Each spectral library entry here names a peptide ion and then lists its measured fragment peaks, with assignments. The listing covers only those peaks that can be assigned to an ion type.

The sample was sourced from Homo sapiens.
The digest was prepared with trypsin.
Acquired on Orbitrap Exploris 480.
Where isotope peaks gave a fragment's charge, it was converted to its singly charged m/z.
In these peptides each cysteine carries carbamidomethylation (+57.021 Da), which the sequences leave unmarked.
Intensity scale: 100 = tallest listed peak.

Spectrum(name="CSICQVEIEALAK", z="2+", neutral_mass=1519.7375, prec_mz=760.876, x=np.array([1273.68,1160.60,1143.57,1000.57,983.55,877.35,872.51,773.44,644.40,637.35,580.80,531.32,402.27,388.16,361.15,343.14,331.23,289.10,248.07,230.06,220.08,218.15,147.11,133.04,129.10]), I=np.array([28,100,11,38,8,6,45,44,11,6,10,12,10,5,25,40,7,9,27,13,11,10,13,14,9]), ann=["y11","y10","y10-17","y9","y9-17","b7","y8","y7","y6","y11^2+","y10^2+","y5","y4","int. CQV","b3","b3-18","y3","int. CQ","b2","b2-18","a2","y2","y1","a1","y1-18"])
Confidence: firm

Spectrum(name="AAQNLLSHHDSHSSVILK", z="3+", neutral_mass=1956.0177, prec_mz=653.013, x=np.array([1885.99,1814.94,1797.93,1686.89,1584.74,1572.86,1566.74,1459.76,1346.69,849.42,734.35,647.33,561.80,498.27,385.19,260.20,147.11,143.08,130.09,129.10,115.09,110.07]), I=np.array([17,25,100,67,13,26,18,60,27,9,5,14,8,6,6,16,24,13,13,21,17,7]), ann=["y17","y16","y16-17","y15","b15","y14","b15-18","y13","y12","b16^2+","b14-18^2+","prec-17^3+","y10^2+","b5","b4","y2","y1","b2","y1-17","y1-18","a2","immonium H"])
Confidence: firm

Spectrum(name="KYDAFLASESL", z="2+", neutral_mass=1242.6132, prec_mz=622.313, x=np.array([896.46,809.42,738.39,219.13,201.12,136.08,132.10,120.08]), I=np.array([42,59,31,100,47,51,75,55]), ann=["b8","b7","b6","y2","y2-18","immonium Y","y1","immonium F"])
Confidence: firm